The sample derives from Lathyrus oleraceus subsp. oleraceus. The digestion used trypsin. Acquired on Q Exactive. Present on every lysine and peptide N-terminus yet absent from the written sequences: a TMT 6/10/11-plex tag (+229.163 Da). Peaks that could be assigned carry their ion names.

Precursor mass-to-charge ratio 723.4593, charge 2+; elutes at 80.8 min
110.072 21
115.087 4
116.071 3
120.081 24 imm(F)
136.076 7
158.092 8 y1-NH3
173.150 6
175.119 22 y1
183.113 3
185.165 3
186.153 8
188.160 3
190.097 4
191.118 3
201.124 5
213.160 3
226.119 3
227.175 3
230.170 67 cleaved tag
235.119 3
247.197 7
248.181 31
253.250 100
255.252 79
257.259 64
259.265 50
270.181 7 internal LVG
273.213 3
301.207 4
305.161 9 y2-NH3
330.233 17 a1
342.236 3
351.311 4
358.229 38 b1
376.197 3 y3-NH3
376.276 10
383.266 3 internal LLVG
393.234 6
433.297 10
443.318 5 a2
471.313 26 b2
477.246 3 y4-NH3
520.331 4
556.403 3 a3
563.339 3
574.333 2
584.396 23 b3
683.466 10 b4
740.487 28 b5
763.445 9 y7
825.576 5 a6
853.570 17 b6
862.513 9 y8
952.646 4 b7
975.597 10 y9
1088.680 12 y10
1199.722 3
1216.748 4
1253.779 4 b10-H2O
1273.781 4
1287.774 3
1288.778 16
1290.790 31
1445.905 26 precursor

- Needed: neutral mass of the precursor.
  Take the m/z, subtract 1.00728, multiply what remains by 2, and you get 1444.904 Da.

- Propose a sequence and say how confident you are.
  QLLVGLVTAFR
P(correct): 99%

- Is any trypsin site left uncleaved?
  No missed sites.

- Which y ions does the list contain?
  y1, y7, y8, y9 and y10.

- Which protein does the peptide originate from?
  Annexin (KIW84_044884, A0A9D4XMD3, Pisum sativum), residues 145 to 155 (not unique: other genes encoding it, 1).